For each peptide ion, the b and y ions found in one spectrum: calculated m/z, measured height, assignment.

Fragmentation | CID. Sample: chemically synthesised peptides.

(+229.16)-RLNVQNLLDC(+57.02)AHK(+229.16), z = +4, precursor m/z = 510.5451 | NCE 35
188.642 10 y1++
257.171 290 y2++
292.690 50 y3++
307.203 10 b3++
356.737 40 b4++
372.705 300 y4++
376.276 509 y1
386.271 20 b1
420.766 50 b5++
430.218 50 y5++
476.261 170 y10+++
477.788 190 b6++
486.760 80 y6++
499.355 50 b2
513.335 30 y2
514.275 20 y11+++
534.330 370 b7++
543.302 50 y7++
555.302 80 b12+++
584.372 80 y3
590.872 250 b8++
600.324 80 y8++
613.398 10 b3
648.385 999 b9++
712.467 20 b4
713.887 10 y10++
728.401 280 b10++
744.402 20 y4
763.919 330 b11++
840.525 10 b5
859.429 20 y5

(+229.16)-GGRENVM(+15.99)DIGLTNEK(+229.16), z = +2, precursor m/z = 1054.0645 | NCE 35
376.276 100 y1
619.361 50 y3
629.357 50 b4
720.409 100 y4
866.430 50 b14++
890.514 150 y6
989.504 200 b7
1003.599 999 y7
1104.531 599 b8
1217.615 100 b9
1731.853 50 b14

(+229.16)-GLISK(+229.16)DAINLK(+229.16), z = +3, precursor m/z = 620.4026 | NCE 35
287.192 10 b1
376.276 90 y1
400.276 40 b2
479.328 50 b5++
489.360 110 y2
513.360 30 b3
536.842 999 b6++
572.361 110 b7++
600.392 20 b4
603.403 80 y3
628.903 30 b8++
630.408 10 y7++
673.924 40 y8++
685.924 50 b9++
716.487 40 y4
730.466 40 y9++
742.466 60 b10++
787.008 50 y10++
787.524 509 y5
902.551 30 y6
1072.677 10 b6

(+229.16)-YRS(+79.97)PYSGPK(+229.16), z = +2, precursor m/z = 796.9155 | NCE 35
376.276 160 y1
390.726 10 y5++
393.234 70 b1
407.197 20 b4++
473.328 180 y2
488.728 20 b5++
522.752 10 y7++
530.350 549 y3
549.335 160 b2
560.755 20 b7++
600.802 50 y8++
609.281 80 b8++
617.382 260 y4
716.333 120 b3
780.445 150 y5
813.386 10 b4
877.498 999 y6
976.449 150 b5
1044.496 70 y7
1063.481 60 b6
1120.503 60 b7
1200.598 40 y8
1217.555 30 b8

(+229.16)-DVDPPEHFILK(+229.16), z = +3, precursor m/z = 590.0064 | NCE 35
376.276 40 y1
444.266 20 b2
489.360 60 y2
510.253 40 b7++
559.292 899 b3
602.444 60 y3
605.363 999 y8++
640.330 50 b9++
749.512 30 y4
882.441 10 b6

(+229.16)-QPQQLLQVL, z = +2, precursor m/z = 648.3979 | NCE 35
358.229 20 b1
359.229 30 y3
472.313 10 y4
583.340 999 b3
711.399 10 b4
824.483 40 b5
937.567 80 b6
938.567 40 y8
1065.625 40 b7

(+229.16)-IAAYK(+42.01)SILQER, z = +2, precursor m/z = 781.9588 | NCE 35
304.162 20 y2
343.254 280 b1
409.752 30 b5++
414.291 280 b2
432.220 60 y3
453.268 20 b6++
485.328 290 b3
509.810 10 b7++
545.304 100 y4
648.392 200 b4
658.388 80 y5
694.903 10 b10++
745.420 280 y6
818.497 270 b5
905.529 220 b6
915.526 270 y7
1018.613 170 b7
1078.589 380 y8
1131.698 210 b8
1149.626 470 y9
1220.663 999 y10
1259.756 90 b9
1388.799 150 b10

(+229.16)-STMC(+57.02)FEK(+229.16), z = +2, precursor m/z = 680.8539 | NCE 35
317.202 280 b1
376.276 999 y1
418.250 430 b2
505.318 509 y2
522.756 50 y6++
549.290 390 b3
652.387 699 y3
709.321 340 b4
812.417 809 y4
856.389 340 b5
943.458 490 y5
985.432 909 b6
1044.506 609 y6

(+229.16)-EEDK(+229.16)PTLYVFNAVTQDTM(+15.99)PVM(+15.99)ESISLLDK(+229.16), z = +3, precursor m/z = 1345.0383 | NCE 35
376.276 34 y1
491.303 68 y2
603.282 135 b3
604.387 85 y3
636.366 17 b7++
717.471 85 y4
767.432 68 b9++
804.503 169 y5
840.966 34 b10++
897.988 102 b11++
917.587 51 y6
920.468 17 y14++
933.506 169 b12++
960.540 135 b4
983.040 271 b13++
984.497 51 y15++
1004.619 135 y7
1033.564 152 b14++
1035.021 68 y16++
1057.593 68 b5
1084.555 51 y17++
1097.593 85 b15++
1120.074 85 y18++
1133.661 85 y8
1155.107 271 b16++
1158.641 51 b6
1177.095 51 y19++
1205.631 152 b17++
1250.629 68 y20++
1271.725 186 b7
1279.148 745 b18++
1280.697 999 y9
1327.675 119 b19++
1377.209 135 b20++
1379.765 51 y10
1381.695 34 y22++
1434.788 68 b8
1438.237 17 y23++
1450.727 102 b21++
1476.818 288 y11
1488.761 68 y24++
1515.248 51 b22++
1533.856 51 b9
1558.764 51 b23++
1615.306 186 b24++
1623.854 135 y12
1658.822 68 b25++
1680.925 68 b10
1715.364 51 b26++
1715.916 254 y26++
1724.901 68 y13
1771.906 85 b27++
1794.968 51 b11
1829.420 152 b28++
1837.951 34 y28++
1839.928 135 y14
1866.005 51 b12
1965.073 152 b13

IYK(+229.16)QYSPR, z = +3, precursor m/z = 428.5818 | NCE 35
136.589 60 y2++
175.119 140 y1
272.172 60 y2
277.155 120 b2
317.710 210 b3++
325.666 60 y5++
359.204 280 y3
381.739 150 b4++
463.271 180 b5++
504.295 999 y6++
506.787 30 b6++
522.267 250 y4
555.313 100 b7++
585.827 190 y7++
634.413 70 b3
650.326 100 y5

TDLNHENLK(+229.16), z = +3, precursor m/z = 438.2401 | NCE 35
188.642 70 y1++
217.082 240 b2
245.184 30 y2++
302.205 20 y3++
330.166 30 b3
355.659 20 b6++
366.726 20 y4++
376.276 450 y1
412.680 70 b7++
469.222 120 b8++
489.360 80 y2
492.277 280 y6++
548.819 999 y7++
581.268 20 b5
603.403 40 y3
606.333 220 y8++
710.310 10 b6
824.353 40 b7

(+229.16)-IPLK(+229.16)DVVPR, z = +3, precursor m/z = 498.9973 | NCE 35
175.119 30 y1
272.172 40 y2
293.171 80 y5++
343.254 240 b1
455.828 60 b4++
470.309 599 y4
471.800 210 y6++
513.342 989 b5++
562.876 160 b6++
576.869 999 y8++
585.336 80 y5
612.410 390 b7++
660.936 60 b8++
910.649 20 b4

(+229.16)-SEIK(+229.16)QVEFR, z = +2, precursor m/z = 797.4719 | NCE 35
317.202 50 b1
322.187 619 y2
446.245 250 b2
451.230 40 y3
458.797 50 b4++
518.311 30 y6++
522.826 60 b5++
550.298 70 y4
559.329 80 b3
572.361 200 b6++
574.853 310 y7++
636.882 360 b7++
639.374 80 y8++
678.357 140 y5
710.416 480 b8++
916.587 180 b4
1035.615 180 y6
1044.645 190 b5
1143.714 150 b6
1148.699 180 y7
1272.756 999 b7
1277.741 80 y8
1419.825 240 b8